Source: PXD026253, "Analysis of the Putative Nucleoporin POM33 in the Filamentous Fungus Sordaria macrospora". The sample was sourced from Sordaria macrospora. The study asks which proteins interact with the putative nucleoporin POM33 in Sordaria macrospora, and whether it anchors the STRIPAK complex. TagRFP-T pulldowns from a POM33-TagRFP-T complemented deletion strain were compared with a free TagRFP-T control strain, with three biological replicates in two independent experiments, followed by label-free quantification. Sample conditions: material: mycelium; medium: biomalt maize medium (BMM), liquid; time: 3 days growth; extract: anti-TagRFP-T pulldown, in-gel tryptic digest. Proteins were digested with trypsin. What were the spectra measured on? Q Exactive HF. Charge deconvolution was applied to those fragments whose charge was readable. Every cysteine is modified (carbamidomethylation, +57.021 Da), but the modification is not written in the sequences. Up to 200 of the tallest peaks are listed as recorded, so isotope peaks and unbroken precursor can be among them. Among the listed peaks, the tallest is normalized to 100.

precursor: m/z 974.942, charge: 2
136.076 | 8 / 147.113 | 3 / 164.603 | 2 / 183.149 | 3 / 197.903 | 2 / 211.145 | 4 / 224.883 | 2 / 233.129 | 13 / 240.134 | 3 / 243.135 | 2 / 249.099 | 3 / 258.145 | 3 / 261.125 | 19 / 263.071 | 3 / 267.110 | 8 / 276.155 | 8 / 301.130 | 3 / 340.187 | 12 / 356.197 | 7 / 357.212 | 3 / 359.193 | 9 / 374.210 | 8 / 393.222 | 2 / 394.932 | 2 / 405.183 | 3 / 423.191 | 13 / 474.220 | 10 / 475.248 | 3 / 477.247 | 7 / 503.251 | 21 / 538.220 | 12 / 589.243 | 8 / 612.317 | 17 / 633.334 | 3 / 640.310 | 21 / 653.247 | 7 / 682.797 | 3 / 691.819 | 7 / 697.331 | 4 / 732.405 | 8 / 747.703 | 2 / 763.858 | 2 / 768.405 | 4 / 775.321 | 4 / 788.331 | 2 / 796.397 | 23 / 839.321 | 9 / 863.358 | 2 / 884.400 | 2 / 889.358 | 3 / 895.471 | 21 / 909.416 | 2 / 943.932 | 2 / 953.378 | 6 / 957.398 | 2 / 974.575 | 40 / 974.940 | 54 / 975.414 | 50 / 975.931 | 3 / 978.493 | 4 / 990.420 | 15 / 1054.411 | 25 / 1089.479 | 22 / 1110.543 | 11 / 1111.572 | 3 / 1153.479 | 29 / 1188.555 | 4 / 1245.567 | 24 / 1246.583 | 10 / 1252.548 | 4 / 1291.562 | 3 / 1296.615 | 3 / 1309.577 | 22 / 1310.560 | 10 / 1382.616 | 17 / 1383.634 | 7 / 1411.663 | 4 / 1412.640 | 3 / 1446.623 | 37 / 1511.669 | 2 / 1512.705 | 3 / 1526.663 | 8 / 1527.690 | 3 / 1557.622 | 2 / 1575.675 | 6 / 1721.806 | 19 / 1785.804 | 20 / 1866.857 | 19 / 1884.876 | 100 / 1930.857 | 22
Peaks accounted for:
  147.11 y1 +K
  276.16 y2 +E
  423.19 y3 +M(ox)
  538.22 y4 +D
  653.25 y5 +D
  839.32 y6 +W
  953.38 y7 +N
  1054.41 y8 +T
  1153.48 y9 +V
  1252.55 y10 +V
  1309.58 y11 +G
  1446.62 y12 +H
  1575.68 y13 +E
  788.33 y13^2+
  1785.80 y15 +PI
  261.13 b2 +YP
  374.21 b3 +I
  503.25 b4 +E
  640.31 b5 +H
  697.33 b6 +G
  796.40 b7 +V
  895.47 b8 +V
  1110.54 b10 +TN
  1296.62 b11 +W
  1411.66 b12 +D
  1526.66 b13 +D
  763.86 b13^2+
  258.15 y2-H2O
  359.19 y3-CH4SO
  405.18 y3-H2O
  474.22 y4-CH4SO
  589.24 y5-CH4SO
  775.32 y6-CH4SO
  990.42 y8-CH4SO
  1089.48 y9-CH4SO
  1188.56 y10-CH4SO
  1245.57 y11-CH4SO
  1291.56 y11-H2O
  1511.67 y13-CH4SO
  1721.81 y15-CH4SO
  884.40 y15-H2O^2+
  356.20 b3-H2O
  978.49 b9-H2O
  233.13 a2
  612.32 a5
  768.41 a7
  974.94 precursor^2+
  183.15 int PI-CO
  211.15 int PI
  243.14 int IE
  249.10 int EH-H2O
  263.07 int DM(ox)
  267.11 int EH
  301.13 int NW
  340.19 int PIE
  357.21 int GVVT
  393.22 int HGVV
  477.25 int PIEH
  633.33 int PIEHGV
  136.08 imm(Y)
Candidates, best first:
#1 YPIEHGVVTNWDDM(ox)EK (confident)
Elemental formula: C86H125N21O29S
Theoretical neutral mass: 1947.8673 Da
Matched intensity: 65%
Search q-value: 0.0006
Organism: Sordaria macrospora
Measured neutral mass: 1947.869 Da
Order not fixed by the main ion series: none